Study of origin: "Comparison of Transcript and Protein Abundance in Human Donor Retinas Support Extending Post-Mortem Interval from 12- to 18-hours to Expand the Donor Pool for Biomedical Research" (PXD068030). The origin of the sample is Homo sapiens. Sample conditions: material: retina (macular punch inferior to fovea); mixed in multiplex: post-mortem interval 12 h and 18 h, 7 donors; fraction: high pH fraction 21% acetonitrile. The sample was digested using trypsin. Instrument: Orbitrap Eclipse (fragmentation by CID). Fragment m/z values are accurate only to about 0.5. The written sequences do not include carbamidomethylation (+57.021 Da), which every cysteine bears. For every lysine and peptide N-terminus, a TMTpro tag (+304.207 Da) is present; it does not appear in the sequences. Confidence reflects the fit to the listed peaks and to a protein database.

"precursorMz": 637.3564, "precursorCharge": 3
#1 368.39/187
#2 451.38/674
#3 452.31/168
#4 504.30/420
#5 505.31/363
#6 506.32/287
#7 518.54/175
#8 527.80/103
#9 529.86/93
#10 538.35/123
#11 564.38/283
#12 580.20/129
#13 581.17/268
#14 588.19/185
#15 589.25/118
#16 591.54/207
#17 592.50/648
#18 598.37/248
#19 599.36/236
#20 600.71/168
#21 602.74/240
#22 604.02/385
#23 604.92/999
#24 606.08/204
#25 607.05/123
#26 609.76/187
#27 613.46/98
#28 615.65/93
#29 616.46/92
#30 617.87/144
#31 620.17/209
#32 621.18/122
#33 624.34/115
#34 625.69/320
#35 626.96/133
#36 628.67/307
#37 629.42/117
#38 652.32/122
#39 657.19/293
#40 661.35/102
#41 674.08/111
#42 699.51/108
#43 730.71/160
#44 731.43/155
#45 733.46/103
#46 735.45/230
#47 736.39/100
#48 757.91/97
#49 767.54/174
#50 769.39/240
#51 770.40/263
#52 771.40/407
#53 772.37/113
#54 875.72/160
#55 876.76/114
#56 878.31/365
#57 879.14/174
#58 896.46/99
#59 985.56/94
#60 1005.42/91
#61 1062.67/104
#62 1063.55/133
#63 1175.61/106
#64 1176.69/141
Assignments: 451.38 (y1) | 598.37 (y2) | 735.45 (y3) | 368.39 (y3²⁺) | 733.46 (b4) | 1062.67 (b7) | 1175.61 (b8) | 657.19 (b9²⁺) | 730.71 (b10²⁺) | 452.31 (y1+i) | 736.39 (y3+i)
Putative peptide: VAEEAEEIHFK
Assignment confidence: 0.95
Alternatives: -
Modified residues: only the fixed ones
Share of listed intensity explained: 18%
Bond coverage: 5 of 10
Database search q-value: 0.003
Protein: Serine/threonine-protein kinase Nek4 (NEK4, P51957)
Location: 752-762